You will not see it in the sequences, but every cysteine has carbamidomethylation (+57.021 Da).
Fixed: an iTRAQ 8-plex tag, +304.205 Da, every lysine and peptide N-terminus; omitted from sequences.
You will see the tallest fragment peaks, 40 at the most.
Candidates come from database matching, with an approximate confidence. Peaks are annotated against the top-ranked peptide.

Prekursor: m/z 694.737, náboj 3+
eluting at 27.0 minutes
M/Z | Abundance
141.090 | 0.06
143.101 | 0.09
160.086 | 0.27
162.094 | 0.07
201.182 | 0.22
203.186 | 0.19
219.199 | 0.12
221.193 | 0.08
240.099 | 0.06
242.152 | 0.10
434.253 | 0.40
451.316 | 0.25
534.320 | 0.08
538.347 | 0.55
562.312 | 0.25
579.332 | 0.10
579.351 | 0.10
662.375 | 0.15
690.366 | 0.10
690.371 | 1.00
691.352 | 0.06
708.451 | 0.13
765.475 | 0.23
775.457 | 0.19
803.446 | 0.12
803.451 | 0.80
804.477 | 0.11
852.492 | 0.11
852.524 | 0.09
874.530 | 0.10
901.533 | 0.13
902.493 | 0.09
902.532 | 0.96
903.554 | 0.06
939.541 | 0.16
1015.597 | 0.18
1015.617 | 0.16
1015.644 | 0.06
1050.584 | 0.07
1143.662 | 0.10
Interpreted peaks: y1 +K at 451.316 | y2 +S at 538.347 | y4 +GL at 708.451 | y5 +G at 765.475 | y7 +SS at 939.541 | b1 +E at 434.253 | b2 +Q at 562.312 | b3 +Q at 690.371 | b4 +I at 803.451 | b5 +V at 902.532 | b6 +I at 1015.617 | b7 +Q at 1143.662 | a2 at 534.320 | a3 at 662.375 | a4 at 775.457 | a5 at 874.530
Peptide: EQQIVIQSSGGLSK
Match probability: 99%
Close rivals: -
Modified residues: only the fixed ones
Calculated monoisotopic mass: 2081.1942 Da
Explained intensity: 68%
Bond coverage: 11 of 13
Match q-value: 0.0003
From protein: Stress-70 protein, mitochondrial (Hspa9, P38647)
Protein positions: 542-555
Observed mass: 2081.189 Da

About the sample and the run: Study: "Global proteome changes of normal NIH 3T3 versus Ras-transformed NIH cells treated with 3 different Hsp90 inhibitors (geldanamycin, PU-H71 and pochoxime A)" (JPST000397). The sample originates from Mus musculus. Recorded for this sample: material: cultured fibroblast cells; time: 24 h treatment; medium: DMEM with 10% fetal bovine serum; mixed in run: normal NIH-3T3 and Ras-transformed NIH-3T3 cells treated with vehicle (DMSO), geldanamycin, PU-H71 or pochoxime A. enzyme=trypsin. Acquisition instrument: TripleTOF 5600.